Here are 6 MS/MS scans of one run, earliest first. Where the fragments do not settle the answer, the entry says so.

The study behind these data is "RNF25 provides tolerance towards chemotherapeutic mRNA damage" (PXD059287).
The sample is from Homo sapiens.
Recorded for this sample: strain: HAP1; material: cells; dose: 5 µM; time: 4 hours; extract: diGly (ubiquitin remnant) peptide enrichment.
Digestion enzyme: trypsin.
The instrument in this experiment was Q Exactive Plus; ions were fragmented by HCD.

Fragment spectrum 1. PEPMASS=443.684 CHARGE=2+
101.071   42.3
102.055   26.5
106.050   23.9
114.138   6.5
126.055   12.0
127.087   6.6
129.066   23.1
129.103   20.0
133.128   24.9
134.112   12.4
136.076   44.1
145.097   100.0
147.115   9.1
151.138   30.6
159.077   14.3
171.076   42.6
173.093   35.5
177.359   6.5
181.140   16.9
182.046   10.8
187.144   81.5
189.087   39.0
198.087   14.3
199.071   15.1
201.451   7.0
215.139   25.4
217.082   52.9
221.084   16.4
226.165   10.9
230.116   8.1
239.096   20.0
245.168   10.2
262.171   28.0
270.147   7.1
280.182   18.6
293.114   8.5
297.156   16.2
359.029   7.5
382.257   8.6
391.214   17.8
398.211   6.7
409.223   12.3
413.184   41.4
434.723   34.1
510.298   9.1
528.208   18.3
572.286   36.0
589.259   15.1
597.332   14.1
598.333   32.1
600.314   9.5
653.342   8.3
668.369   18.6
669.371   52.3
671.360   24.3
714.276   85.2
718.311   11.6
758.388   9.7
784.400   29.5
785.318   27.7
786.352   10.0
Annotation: 145.097 (a2), 714.276 (y5), 413.184 (y2), 173.093 (b2), 785.318 (y6), 102.055 (imm. E), 528.208 (y3), 230.116 (b3)
Candidate: TAGEDC[+125.0477]R[+10.0083] - 0.65

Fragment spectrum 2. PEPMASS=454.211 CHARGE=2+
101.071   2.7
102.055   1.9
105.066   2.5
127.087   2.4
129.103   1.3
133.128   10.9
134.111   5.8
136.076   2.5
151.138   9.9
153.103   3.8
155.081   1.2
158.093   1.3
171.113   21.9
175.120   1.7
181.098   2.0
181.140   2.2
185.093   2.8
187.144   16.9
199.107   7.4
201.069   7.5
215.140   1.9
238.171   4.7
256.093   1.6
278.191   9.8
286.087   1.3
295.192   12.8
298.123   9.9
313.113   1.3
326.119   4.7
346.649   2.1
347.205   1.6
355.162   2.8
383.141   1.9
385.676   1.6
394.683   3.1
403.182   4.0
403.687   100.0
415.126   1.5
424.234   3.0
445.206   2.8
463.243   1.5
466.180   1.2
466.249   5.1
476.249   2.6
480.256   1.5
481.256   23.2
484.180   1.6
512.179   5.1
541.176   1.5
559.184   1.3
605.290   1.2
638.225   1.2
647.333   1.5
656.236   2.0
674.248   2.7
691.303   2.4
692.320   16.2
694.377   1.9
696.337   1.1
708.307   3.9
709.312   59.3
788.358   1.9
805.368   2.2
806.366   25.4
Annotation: 403.687 (y7^2+), 709.312 (y6), 806.366 (y7), 481.256 (y5), 171.113 (a2), 295.192 (y3), 133.128 (y1-H2O), 151.138 (y1), 298.123 (PC[+125.0477]-CO internal), 199.107 (b2), 134.111 (y1-NH3), 512.179 (PC[+125.0477]GE internal), 238.171 (y2), 326.119 (PC[+125.0477] internal), 394.683 (y7-H2O^2+), 424.234 (y4), 445.206 (parent-H2O^2+), 355.162 (y6^2+), 691.303 (y6-H2O), 346.649 (y6-NH3^2+), 181.098 (b2-H2O), 656.236 (PC[+125.0477]GEGS internal), 383.141 (PC[+125.0477]G internal), 788.358 (y7-H2O), 102.055 (imm. E), 463.243 (y5-H2O), 415.126 (C[+125.0477]GE internal), 286.087 (C[+125.0477]G internal), 466.180 (b4-H2O)
Candidate: TPC[+125.0477]GEGSK[+4.0251] - 0.90

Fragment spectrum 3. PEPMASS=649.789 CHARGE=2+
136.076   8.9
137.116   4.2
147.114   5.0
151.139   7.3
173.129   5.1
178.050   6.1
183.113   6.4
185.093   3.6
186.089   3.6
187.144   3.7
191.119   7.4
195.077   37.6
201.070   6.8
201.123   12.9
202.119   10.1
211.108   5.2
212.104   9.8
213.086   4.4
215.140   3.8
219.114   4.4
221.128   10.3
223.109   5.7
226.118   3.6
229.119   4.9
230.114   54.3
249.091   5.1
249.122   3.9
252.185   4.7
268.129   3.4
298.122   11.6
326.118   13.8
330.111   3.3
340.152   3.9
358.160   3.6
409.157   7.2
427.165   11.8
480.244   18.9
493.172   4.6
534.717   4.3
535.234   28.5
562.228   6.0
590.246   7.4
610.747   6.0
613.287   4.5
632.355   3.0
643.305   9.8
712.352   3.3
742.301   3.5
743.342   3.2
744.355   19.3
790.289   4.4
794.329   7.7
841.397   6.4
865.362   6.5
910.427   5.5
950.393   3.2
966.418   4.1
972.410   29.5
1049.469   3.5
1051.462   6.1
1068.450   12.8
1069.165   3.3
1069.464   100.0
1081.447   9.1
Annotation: 1069.464 (y7), 230.114 (b2), 972.410 (y6), 535.234 (y7^2+), 744.355 (y5), 480.244 (y3), 326.118 (PC[+125.0477] internal), 427.165 (PC[+125.0477]T internal), 298.122 (PC[+125.0477]-CO internal), 202.119 (a2), 212.104 (b2-H2O), 643.305 (y4), 136.076 (imm. Y), 151.139 (y1), 409.157 (PC[+125.0477]T-H2O internal), 1051.462 (y7-H2O), 252.185 (y2), 493.172 (C[+125.0477]TY internal), 213.086 (b2-NH3), 226.118 (QP internal), 330.111 (C[+125.0477]T internal)
Candidate: TQPC[+125.0477]TYC[+125.0477]TK[+4.0251] - 0.90

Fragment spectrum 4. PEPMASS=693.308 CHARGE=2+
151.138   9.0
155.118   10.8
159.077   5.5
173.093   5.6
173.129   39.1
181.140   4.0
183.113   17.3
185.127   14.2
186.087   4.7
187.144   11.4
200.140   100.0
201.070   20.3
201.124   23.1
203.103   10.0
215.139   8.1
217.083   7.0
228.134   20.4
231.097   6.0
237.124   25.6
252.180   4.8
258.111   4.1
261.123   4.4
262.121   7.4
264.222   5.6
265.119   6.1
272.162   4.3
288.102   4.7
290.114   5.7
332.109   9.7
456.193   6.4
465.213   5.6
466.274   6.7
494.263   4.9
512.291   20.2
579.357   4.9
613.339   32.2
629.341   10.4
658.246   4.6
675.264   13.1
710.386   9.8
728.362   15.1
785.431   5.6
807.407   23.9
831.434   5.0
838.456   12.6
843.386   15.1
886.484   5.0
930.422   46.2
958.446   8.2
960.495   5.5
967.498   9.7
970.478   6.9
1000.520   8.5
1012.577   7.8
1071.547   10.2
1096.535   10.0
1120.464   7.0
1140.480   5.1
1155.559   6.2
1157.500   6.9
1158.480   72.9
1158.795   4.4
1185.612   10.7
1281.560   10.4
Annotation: 200.140 (a2), 1158.480 (y9), 930.422 (y8), 613.339 (y5), 228.134 (b2), 512.291 (y4), 728.362 (y6), 843.386 (y7), 185.127 (y1), 332.109 (DDT internal), 217.083 (DT internal), 456.193 (b3), 1140.480 (y9-H2O), 658.246 (b5)
Candidate: NLC[+125.0477]SDDTPMVR[+10.0083] - 0.90

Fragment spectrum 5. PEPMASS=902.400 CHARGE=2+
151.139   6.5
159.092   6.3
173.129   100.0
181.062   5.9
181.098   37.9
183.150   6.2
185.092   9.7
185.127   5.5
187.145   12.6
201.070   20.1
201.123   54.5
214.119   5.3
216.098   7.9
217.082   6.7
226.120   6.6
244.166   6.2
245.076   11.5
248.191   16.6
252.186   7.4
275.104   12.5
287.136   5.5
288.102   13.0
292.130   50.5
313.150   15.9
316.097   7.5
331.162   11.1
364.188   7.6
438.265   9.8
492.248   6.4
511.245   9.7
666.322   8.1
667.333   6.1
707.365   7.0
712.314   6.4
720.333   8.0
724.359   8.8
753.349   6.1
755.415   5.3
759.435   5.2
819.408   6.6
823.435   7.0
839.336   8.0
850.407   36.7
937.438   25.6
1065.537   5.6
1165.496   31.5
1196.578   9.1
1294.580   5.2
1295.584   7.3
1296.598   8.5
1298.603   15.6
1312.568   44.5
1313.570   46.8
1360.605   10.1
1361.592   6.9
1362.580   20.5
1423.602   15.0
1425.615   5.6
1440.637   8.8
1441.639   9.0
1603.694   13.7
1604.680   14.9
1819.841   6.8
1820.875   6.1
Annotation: 173.129 (a2), 201.123 (b2), 292.130 (YQ internal), 1313.570 (y9 13C), 1312.568 (y9), 850.407 (y6), 1165.496 (y8), 937.438 (y7), 1423.602 (y10-NH3), 1603.694 (y11), 288.102 (C[+125.0477]S-CO internal), 438.265 (y3), 185.092 (SP internal), 1441.639 (y10 13C), 1440.637 (y10), 666.322 (y4), 364.188 (b3), 316.097 (C[+125.0477]S internal), 252.186 (y2), 151.139 (y1), 492.248 (b4), 159.092 (imm. W), 753.349 (y5)
Candidate: TVYQFC[+125.0477]SPSC[+125.0477]WTK[+4.0251] - 0.90

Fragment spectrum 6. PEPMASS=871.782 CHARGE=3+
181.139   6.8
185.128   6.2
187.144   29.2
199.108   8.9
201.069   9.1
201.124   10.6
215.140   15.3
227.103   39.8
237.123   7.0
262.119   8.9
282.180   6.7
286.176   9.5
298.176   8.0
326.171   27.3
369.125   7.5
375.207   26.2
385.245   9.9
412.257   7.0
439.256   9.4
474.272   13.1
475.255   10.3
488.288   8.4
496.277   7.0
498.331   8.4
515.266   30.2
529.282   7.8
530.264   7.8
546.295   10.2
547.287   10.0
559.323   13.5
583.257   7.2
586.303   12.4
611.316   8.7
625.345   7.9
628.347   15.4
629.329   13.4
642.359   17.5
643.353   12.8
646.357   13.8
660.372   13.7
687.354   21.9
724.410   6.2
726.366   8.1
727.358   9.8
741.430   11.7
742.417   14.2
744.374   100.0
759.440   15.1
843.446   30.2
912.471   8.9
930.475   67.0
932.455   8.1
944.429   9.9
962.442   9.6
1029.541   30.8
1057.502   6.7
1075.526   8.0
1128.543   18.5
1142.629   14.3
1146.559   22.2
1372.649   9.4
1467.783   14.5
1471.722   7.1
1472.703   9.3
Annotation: 744.374 (y7), 930.475 (y9), 227.103 (PE internal), 1029.541 (y10), 843.446 (y8), 515.266 (y4), 187.144 (a2), 326.171 (PEV internal), 1146.559 (b10), 687.354 (y6), 1128.543 (b10-H2O), 215.140 (b2), 1467.783 (y14), 1142.629 (y11), 586.303 (y5), 475.255 (PTYL internal), 546.295 (PTYLA internal), 944.429 (b8-H2O), 727.358 (y7-NH3), 962.442 (b8), 286.176 (VSV internal), 439.256 (PEVL internal), 1372.649 (b12), 199.108 (TP internal), 912.471 (y9-H2O), 726.366 (y7-H2O), 1075.526 (b9), 583.257 (b5-H2O), 1471.722 (b13), 181.139 (y1), 282.180 (LAP internal), 1057.502 (b9-H2O), 185.128 (LA internal)
Candidate: TLC[+125.0477]GTPTYLAPEVLVSVGTAGYNR[+6.0201] - 0.90